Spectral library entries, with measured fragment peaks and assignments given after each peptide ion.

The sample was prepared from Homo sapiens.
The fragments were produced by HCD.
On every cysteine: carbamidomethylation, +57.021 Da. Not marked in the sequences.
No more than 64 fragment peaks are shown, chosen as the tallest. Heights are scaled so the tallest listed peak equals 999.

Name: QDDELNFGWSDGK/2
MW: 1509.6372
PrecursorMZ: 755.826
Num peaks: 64
110.071 123
120.081 173 immonium F
129.102 286 y1-H2O
130.086 139 y1-NH3
136.076 159
147.113 186 y1
159.092 346 immonium W
175.119 127
181.061 177
186.123 112 y2-H2O
198.087 203
204.134 809 y2
216.097 134 a2
226.082 184 b2-H2O
227.066 334 b2-NH3
244.093 264 b2
244.108 99 int. GW
245.076 599 int. DE
262.119 146 int. NF
285.135 205
311.172 206
312.155 109
319.141 99 int. NFG
319.161 624 y3
324.082 106
336.145 301
341.109 246 b3-H2O
342.093 559 b3-NH3
359.120 184 b3
360.102 159 int. DDE
372.135 158
388.182 191 y4-H2O
406.193 999 y4
427.154 120
442.155 108
443.140 169
443.205 137
445.164 251
448.228 125
453.124 305
470.151 207 b4-H2O
471.136 499 b4-NH3
471.199 128
488.159 115 b4
520.200 133
538.212 111
583.233 125 b5-H2O
584.216 109 b5-NH3
592.271 340 y5
595.295 123
649.293 793 y6
656.263 156
697.277 226 b6-H2O
727.335 243
746.820 174 p-H2O^2+
796.362 724 y7
844.340 132 b7-H2O
893.368 123
901.367 186 b8-H2O
910.404 534 y8
1017.501 117
1023.490 225 y9
1267.537 133
1382.579 158 y12
ID confidence: 99%

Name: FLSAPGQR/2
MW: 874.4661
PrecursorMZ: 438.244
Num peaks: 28
120.082 433 immonium F
129.104 31
171.150 44
175.120 57 y1
207.025 18
229.132 72 y4^2+
233.166 467 a2
261.162 114 b2
279.047 10
283.142 20 int. PGQ
330.184 43 b3-H2O
335.208 36
343.211 15
348.194 26 b3
360.202 18 y3
373.224 26
440.227 89 y4-NH3
457.255 312 y4
528.294 75 y5
531.331 19
563.325 19
597.312 25 y6-H2O
615.325 999 y6
625.305 10
678.352 83
689.225 16
728.414 79 y7
777.421 18
ID confidence: 99%

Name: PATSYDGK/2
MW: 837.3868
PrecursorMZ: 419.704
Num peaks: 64
110.073 14
129.103 380 y1-H2O
130.088 110 y1-NH3
132.082 13
136.077 188 immonium Y
141.092 35
141.103 865 a2
143.082 13
147.114 160 y1
149.025 158
155.083 16 int. AT-H2O
161.093 32 int. TS-CO
169.098 596 b2
171.077 25 int. TS-H2O
173.094 31 int. AT
175.121 31
186.125 175 y2-H2O
187.109 104 y2-NH3
189.089 87 int. TS
204.136 919 y2
223.109 97 int. SY-CO
226.121 33
241.778 13
242.115 63
246.126 14
251.104 59 int. SY
252.135 31 b3-H2O
270.146 132 b3
279.100 72 int. YD
280.147 13
283.143 17
301.152 24 y3-H2O
319.164 349 y3
321.159 20
334.142 34
336.118 19
339.168 65 b4-H2O
357.181 24 b4
358.178 17
366.133 110 int. SYD
384.711 16
391.567 16
395.196 23
401.691 19
410.698 164 p-H2O^2+
467.180 92 int. TSYD
482.229 244 y4
482.292 27
489.279 28
492.250 24
509.413 17
520.203 57
532.682 17
537.291 62
538.218 29
551.247 21 y5-H2O
569.260 316 y5
617.264 93 b6-H2O
635.273 93 b6
652.299 105 y6-H2O
670.308 999 y6
705.326 28
723.330 225 y7-H2O
741.346 992 y7
ID confidence: 99%

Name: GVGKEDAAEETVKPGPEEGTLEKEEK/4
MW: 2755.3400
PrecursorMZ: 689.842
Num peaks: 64
101.071 48
102.055 251 immonium E
119.081 107
129.102 999 a2
130.086 89 y1-NH3
143.118 67
147.113 149 y1
157.097 60 b2
171.112 65
173.092 60 int. AE-CO
173.128 42
175.119 32
186.123 144 a3
195.076 55
197.092 73
201.087 84 int. AE
213.086 46
215.102 64
230.113 98
240.134 82
258.144 103 y2-H2O
259.090 44 int. EE
268.128 105
276.155 87 y2
286.140 112
302.133 33
315.165 36 int. GKE
381.177 47 int. PGPE
387.190 47 y3-H2O
405.197 37 y3
415.180 80
471.258 33 b5
533.293 61 y4
572.267 48
634.316 38
657.319 143 b7
662.335 59 y5
685.589 35 p-NH3^4+
712.850 35 y13-H2O^2+
721.347 135
721.851 172 y13^2+
722.352 196 y13^2+ 13C
728.356 105 b8
744.350 47
744.846 59
775.421 62 y6
785.900 58 y14^2+
786.402 63 y14^2+ 13C
801.385 49
834.426 72
836.420 38
836.907 46
857.398 63 b9
885.954 33 y16^2+
886.466 41
886.934 64
887.432 97
933.490 77 y8
950.463 35
950.982 38
962.489 34
1091.537 38
1168.557 33
1442.702 70 y13
ID confidence: 99%

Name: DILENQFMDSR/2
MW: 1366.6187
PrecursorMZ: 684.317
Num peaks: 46
110.927 15
110.935 19
120.081 45 immonium F
129.102 32
135.802 17
141.102 34
147.113 21
156.102 31
158.092 27 y1-NH3
170.987 16
175.119 88 y1
183.113 46
197.129 28
201.123 999 a2
215.139 143 int. LE-CO
225.043 29
226.082 53
229.096 36
229.118 550 b2
239.095 30
243.110 75 int. NQ
243.134 160 int. LE
262.151 829 y2
289.161 27
297.182 28
342.204 41 b3
354.140 28
355.069 106
357.177 27 int. LEN
359.027 242
377.176 123 y3
429.088 90
508.221 188 y4
552.248 29
635.305 38
638.269 29
655.286 401 y5
729.253 28
766.326 42 y6-NH3
783.337 124 y6
799.684 29
897.387 406 y7
1008.412 35 y8-H2O
1009.415 88 y8-NH3
1026.435 227 y8
1139.516 106 y9
ID confidence: 99%

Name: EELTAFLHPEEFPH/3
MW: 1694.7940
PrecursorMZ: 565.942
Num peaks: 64
120.081 156 immonium F
136.076 150
141.102 52
143.118 49
145.061 55
147.113 71
156.077 310 y1
156.102 48
173.056 249
173.092 47
183.113 67
187.072 59
187.144 417
195.076 77
197.128 66
200.139 57
201.123 999
213.087 78
215.138 142
229.119 209
231.097 162 a2
235.119 201 y2-H2O
241.083 78 b2-H2O
251.149 60
253.129 557 y2
259.092 105 b2
260.197 55
268.166 36
287.098 271
300.158 56
302.098 96
320.160 78 int. TAF
326.170 49
372.186 81
373.280 54
378.172 36 y6^2+
398.218 59 int. FLH
400.188 70
413.158 55
437.203 71
441.199 40
446.702 113 y7^2+
455.214 40 b4-H2O
469.256 49 int. AFLH
503.216 50 int. PEEF
530.250 40
559.344 192
570.302 46
576.776 73 y9^2+
583.263 66
612.295 107 y10^2+
662.818 128 y11^2+
672.430 122
730.335 71
731.338 185
755.335 378 y6
761.438 95
773.477 203
874.530 54
884.508 116
892.400 84 y7
902.519 344
975.565 125
1072.511 38
ID confidence: 99%